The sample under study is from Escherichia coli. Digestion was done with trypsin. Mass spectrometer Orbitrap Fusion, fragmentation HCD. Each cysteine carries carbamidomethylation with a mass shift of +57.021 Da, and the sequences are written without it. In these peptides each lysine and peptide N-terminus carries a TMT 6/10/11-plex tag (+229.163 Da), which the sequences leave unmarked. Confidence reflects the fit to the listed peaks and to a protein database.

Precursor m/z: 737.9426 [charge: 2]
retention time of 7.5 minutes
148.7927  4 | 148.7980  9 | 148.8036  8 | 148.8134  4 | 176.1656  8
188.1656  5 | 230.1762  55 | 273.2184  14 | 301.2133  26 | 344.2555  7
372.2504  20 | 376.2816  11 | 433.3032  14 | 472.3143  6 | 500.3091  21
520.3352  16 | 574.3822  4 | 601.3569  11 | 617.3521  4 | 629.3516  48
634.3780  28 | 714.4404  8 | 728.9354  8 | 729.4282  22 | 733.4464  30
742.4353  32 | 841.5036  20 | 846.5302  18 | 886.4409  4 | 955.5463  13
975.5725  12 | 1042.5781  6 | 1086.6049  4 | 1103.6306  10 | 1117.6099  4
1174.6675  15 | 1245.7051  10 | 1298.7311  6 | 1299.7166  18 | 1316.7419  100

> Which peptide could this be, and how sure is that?
AAQEIVNSGK
Match confidence: confident, 99%

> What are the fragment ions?
273.2184 = a1; 301.2133 = b1; 344.2555 = a2; 372.2504 = b2; 376.2816 = y1; 433.3032 = y2; 472.3143 = a3; 500.3091 = b3; 520.3352 = y3; 601.3569 = a4; 617.3521 = y4-NH3; 629.3516 = b4; 634.3780 = y4; 714.4404 = a5; 728.9354 = prec-H2O^2+; 729.4282 = prec-NH3^2+; 733.4464 = y5; 742.4353 = b5; 841.5036 = b6; 846.5302 = y6; 955.5463 = b7; 975.5725 = y7; 1042.5781 = b8; 1086.6049 = y8-NH3; 1103.6306 = y8; 1174.6675 = y9

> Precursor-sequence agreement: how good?
The m/z should be 737.9351 in theory, so the error is +10.1 ppm.

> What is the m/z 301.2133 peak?
The ion at m/z 301.2133 is b1, corresponding to the first residue (A), charge 1+.

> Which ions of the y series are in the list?
y1, y2, y3, y4, y5, y6, y7, y8 and y9.

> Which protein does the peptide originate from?
ATP-dependent 6-phosphofructokinase isozyme 2 (pfkB, P06999), residues 208 to 217.